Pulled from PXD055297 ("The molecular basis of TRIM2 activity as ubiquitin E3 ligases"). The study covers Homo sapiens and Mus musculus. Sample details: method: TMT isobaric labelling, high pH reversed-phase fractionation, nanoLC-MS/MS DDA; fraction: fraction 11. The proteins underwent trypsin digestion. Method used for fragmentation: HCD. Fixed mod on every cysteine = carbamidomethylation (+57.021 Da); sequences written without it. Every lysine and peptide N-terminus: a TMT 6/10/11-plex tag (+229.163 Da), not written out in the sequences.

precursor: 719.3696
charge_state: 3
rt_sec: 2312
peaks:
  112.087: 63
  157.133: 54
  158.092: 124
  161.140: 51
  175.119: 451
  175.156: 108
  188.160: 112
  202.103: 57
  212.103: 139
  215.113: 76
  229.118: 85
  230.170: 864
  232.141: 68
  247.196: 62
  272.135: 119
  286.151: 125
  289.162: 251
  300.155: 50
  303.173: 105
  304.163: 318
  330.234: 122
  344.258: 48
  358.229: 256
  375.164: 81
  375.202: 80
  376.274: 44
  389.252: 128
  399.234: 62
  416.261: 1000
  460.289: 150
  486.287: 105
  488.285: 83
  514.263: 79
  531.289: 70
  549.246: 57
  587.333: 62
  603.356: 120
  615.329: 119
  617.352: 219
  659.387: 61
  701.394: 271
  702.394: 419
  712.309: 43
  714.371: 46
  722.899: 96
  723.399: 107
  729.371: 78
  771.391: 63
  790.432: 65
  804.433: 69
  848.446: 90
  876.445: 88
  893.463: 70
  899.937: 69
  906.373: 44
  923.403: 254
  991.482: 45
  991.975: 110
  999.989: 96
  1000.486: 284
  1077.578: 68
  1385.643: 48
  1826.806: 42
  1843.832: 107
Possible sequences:
1. QQEGGFKPNYMENR, 99%
Modified residues: only the fixed ones; Molecular formula: C88[13C]8H148N24[15N]2O28S; Calculated monoisotopic mass: 2155.0886 Da; Precursor mass error: -0.8 ppm; Share of listed intensity explained: 44%; Taxon: Mus musculus; Observed mass: 2155.087 Da; Order taken from the database: P8-N9, M11-E12
Fragment annotation: {"y1": 175.119, "y2": 289.162, "y4": 549.246, "y5": 712.309, "y7": 923.403, "y9^2": 714.371, "y11^2": 771.391, "y13^2": 899.937, "b1": 358.229, "b2": 486.287, "b3": 615.329, "b5": 729.371, "b6": 876.445, "b7^2": 617.352, "b9^2": 722.899, "b10^2": 804.433, "y1-17": 158.092, "y2-17": 272.135, "y7-17": 906.373, "a1": 330.234, "a3": 587.333, "a6": 848.446, "internal PNY": 375.164, "Imm-R-17": 112.087, "cleaved tag": 230.170, "b9^2+i": 723.399}